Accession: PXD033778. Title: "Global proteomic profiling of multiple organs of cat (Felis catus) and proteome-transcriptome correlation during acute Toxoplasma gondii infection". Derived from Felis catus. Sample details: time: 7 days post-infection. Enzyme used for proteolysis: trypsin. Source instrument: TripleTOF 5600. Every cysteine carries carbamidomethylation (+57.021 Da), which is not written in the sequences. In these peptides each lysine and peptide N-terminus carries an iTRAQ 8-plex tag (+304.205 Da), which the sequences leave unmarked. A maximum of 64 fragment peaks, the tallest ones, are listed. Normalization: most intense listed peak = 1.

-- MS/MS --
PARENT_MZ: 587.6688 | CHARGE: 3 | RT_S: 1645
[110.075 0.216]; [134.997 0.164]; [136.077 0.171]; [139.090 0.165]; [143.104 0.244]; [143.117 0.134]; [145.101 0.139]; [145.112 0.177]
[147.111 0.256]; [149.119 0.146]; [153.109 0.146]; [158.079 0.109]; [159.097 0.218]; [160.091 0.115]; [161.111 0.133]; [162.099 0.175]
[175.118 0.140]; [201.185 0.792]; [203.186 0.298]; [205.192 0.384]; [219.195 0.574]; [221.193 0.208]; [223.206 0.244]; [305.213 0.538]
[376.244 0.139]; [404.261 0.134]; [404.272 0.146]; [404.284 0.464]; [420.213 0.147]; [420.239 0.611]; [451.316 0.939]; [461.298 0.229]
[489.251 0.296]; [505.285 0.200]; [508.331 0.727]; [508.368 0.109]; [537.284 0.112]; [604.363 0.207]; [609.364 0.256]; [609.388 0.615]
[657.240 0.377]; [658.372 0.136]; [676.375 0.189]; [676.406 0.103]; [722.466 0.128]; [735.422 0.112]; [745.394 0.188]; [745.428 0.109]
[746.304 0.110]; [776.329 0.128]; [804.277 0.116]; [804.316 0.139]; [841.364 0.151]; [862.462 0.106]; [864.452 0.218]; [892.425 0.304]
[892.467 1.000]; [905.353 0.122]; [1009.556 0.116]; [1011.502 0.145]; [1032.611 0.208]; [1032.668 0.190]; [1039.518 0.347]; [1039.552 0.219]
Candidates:
  VGGGTSEFITGK, near certain, 99%
Modifications: only the fixed ones
Elemental formula: C64[13C]14H129N19[15N]2O24
Monoisotopic mass: 1759.9930 Da
Precursor mass error: -4.8 ppm
Bond coverage: 8 of 11
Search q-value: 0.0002
Precursor neutral mass: 1759.985 Da
Residues the ladder does not order: G3-T5, S6-E7
Fragment assignments:
* 305.213 = cleaved tag
* 404.284 = b1
* 451.316 = y1
* 461.298 = b2
* 508.331 = y2
* 609.388 = y3
* 658.372 = b5-H2O
* 676.406 = b5
* 722.466 = y4
* 745.428 = b6-H2O
* 892.467 = b7
* 1039.552 = b8